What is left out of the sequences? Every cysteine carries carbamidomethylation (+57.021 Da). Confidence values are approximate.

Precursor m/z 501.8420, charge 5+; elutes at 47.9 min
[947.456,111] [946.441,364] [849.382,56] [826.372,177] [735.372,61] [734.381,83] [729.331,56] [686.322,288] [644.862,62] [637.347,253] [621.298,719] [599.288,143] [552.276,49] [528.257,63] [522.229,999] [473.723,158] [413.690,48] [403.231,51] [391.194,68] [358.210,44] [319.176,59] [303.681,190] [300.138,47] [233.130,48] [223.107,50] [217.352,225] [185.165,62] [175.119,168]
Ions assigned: {"y1": 175.119, "internal-PAM": 300.138, "y3": 391.194, "y8²⁺": 473.723, "b4": 522.229, "y4": 528.257, "y5": 599.288, "b5": 621.298, "y6": 686.322, "b6": 734.381, "y7": 849.382, "y8": 946.441}
Match: RSYDVLPPAMAKDDPYSAHTDR 90%
Elemental formula: C108H165N31O36S
Theoretical neutral mass: 2504.1754 Da
Mass error: -0.7 ppm
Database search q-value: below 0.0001
From protein: 2,3-bisphosphoglycerate-dependent phosphoglycerate mutase (gpmA, P59161)
Taxon: Streptococcus mutans
Precursor neutral mass: 2504.174 Da
Order not shown by the fragments: R1-D4, P7-D14, T20-D21

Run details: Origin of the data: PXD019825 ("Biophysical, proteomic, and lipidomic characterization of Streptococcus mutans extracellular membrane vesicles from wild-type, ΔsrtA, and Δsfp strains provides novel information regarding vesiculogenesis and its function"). The origin of the sample is Streptococcus mutans serotype C. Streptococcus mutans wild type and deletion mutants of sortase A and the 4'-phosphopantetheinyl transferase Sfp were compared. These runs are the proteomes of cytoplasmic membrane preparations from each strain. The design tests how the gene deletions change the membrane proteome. Digested with trypsin. Acquired on Q Exactive HF.